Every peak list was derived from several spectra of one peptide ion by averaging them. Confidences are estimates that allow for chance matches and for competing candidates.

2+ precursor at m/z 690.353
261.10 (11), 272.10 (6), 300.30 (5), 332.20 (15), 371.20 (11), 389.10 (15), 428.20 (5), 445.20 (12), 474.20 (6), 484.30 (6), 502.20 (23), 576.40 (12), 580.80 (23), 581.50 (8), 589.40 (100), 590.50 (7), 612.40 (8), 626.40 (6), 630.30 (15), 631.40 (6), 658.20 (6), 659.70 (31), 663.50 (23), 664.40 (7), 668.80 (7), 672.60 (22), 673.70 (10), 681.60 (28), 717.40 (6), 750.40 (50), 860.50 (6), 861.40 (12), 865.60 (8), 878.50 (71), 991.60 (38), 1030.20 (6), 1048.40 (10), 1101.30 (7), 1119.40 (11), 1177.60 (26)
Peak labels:
261.10: y3
332.20: y4
445.20: y5
576.40: y6
663.50: y7
750.40: y8
878.50: y9
991.60: y10
1177.60: y11
589.40: y11++
389.10: b3
502.20: b4
630.30: b5
717.40: b6
1048.40: b9
1119.40: b10
428.20: y5-NH3
860.50: y9-H2O
861.40: y9-NH3
371.20: b3-H2O
484.30: b4-H2O
612.40: b5-H2O
474.20: a4
681.60: precursor-H2O++
631.40: b5 M+1
664.40: y7 M+1
Ranking:
#1 TTWIQSSMIAGGK [99%]
Calculated mass: 1378.6915 Da
Matched intensity: 78%
Backbone bonds with an ion: 9 of 12
Protein's organism: Rattus norvegicus
Order not fixed by the main ion series: G11-K13

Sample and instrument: In terms of species, the sample is from Rattus norvegicus. The fragmentation method was CID. Fragments were measured at unit resolution, so match them within 0.5 m/z.